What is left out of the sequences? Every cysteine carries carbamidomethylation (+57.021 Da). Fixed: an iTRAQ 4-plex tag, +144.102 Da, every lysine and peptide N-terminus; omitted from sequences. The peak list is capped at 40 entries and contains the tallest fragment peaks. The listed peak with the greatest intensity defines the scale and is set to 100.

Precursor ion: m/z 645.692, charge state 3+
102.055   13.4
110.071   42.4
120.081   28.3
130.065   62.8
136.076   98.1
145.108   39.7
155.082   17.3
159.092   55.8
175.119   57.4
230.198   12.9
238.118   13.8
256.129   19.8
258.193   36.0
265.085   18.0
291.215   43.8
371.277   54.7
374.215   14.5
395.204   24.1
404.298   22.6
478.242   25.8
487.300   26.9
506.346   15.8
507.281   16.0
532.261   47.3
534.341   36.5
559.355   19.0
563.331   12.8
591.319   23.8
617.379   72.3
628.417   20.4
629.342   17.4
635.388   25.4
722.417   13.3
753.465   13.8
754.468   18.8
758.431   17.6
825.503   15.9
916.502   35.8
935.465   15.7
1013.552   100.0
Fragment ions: 110.071 [imm. H], 136.076 [imm. Y], 145.108 [cleaved tag], 155.082 [int. PG], 159.092 [imm. W], 175.119 [y1], 230.198 [a1], 238.118 [int. TPG-H2O], 256.129 [int. TPG], 258.193 [b1], 371.277 [b2], 395.204 [y3], 506.346 [a3], 507.281 [y9++], 532.261 [y4], 534.341 [b3], 617.379 [b4-H2O], 635.388 [b4], 758.431 [y6], 916.502 [y8], 1013.552 [y9]
Call: ILYTWTPGTLLHYGR
Estimated confidence: almost certain, 99%
Modified residues: only the fixed ones; Chemical formula: C90[13C]3H139N22[15N]O22; Explained intensity: 66%; Bonds covered: 10 of 14; Species: Mus musculus

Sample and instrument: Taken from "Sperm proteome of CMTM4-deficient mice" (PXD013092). Species: Mus musculus. The sample was digested using trypsin. The peptides were measured on Q Exactive.